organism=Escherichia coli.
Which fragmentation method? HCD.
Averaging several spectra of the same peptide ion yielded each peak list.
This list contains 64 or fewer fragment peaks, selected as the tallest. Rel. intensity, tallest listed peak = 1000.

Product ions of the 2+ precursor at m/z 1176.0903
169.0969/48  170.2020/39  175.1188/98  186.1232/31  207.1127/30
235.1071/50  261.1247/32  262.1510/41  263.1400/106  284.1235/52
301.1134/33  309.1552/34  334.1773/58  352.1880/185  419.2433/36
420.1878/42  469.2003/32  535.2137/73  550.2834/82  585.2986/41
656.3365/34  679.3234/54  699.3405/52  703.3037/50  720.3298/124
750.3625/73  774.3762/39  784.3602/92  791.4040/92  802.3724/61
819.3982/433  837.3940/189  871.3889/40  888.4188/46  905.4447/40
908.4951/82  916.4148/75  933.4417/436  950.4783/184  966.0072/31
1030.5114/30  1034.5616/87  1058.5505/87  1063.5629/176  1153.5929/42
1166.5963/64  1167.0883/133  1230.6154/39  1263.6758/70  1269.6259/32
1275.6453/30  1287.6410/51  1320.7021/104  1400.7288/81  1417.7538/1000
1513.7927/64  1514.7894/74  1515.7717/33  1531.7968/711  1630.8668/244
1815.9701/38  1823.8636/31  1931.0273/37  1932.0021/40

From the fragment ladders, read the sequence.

The precursor is at m/z 1176.0903, its charge is 2+, and its neutral mass is 2350.166 Da.

y series read C-terminus first; origin at water plus a proton (19.018):
y1 175.1188: +156.1010 = R
y3 419.2433: +244.1245 = tentatively F + P, or L/I + M, order unknown
y4 550.2834: +131.0401 = M
y5 679.3234: +129.0400 = E
y6 750.3625: +71.0391 = A
y7 837.3940: +87.0315 = S
y8 950.4783: +113.0843 = L/I
y9 1063.5629: +113.0846 = L/I
y11 1263.6758: +200.1129 = tentatively L/I + S, or T + V, order unknown
y12 1320.7021: +57.0263 = G
y13 1417.7538: +97.0517 = P
y14 1531.7968: +114.0430 = N
y15 1630.8668: +99.0700 = V
y 1932.0021: +301.1353 = a gap, left open
MH+ - last y ion: 419.17 = a gap, left open

b ions in order from the N-terminus, measured from a proton (1.007):
b2 235.1071: +234.0998 = tentatively A + Y, or F + S, or H + P, order unknown
b4 420.1878: +185.0807 = tentatively A + N, or G + Q, order unknown
b5 535.2137: +115.0259 = D
b 1514.7894: +979.5757 = a gap, left open

Across the two ladders, b 535.2137 to the complement of y 1630.8668: 186.10 = tentatively S + V, order unknown

Putting the steps together: [gap 234.0998][gap 185.0807]D[gap 186.10]VNPG[gap 200.1129]LLSAEM[gap 244.1245]R. This is not a full sequence. Read L as L or I.

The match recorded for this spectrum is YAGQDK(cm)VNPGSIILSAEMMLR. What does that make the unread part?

YA accounts for the 234.0998 gap (calc. 234.100).
GQ accounts for the 185.0807 gap (calc. 185.080).
K(cm) accounts for the 186.10 gap (calc. 186.100).
SI accounts for the 200.1129 gap (calc. 200.116).
ML accounts for the 244.1245 gap (calc. 244.125).
Peptide mass: 2350.166 Da (calculated).

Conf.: 99%
Peak labels: {"y1": 175.1188, "a2": 207.1127, "b2": 235.1071, "GQD internal": 301.1134, "y3": 419.2433, "b4": 420.1878, "b5": 535.2137, "y4": 550.2834, "y5": 679.3234, "b6-H2O": 703.3037, "y6": 750.3625, "b7-H2O": 802.3724, "y7": 837.3940, "b8-H2O": 916.4148, "y8": 950.4783, "y9": 1063.5629, "precursor-H2O++": 1167.0883, "y11": 1263.6758, "y12": 1320.7021, "y13-NH3": 1400.7288, "y13": 1417.7538, "y14-H2O": 1513.7927, "b14": 1514.7894, "b14 iso1": 1515.7717, "y14": 1531.7968, "y15": 1630.8668, "y17": 1932.0021}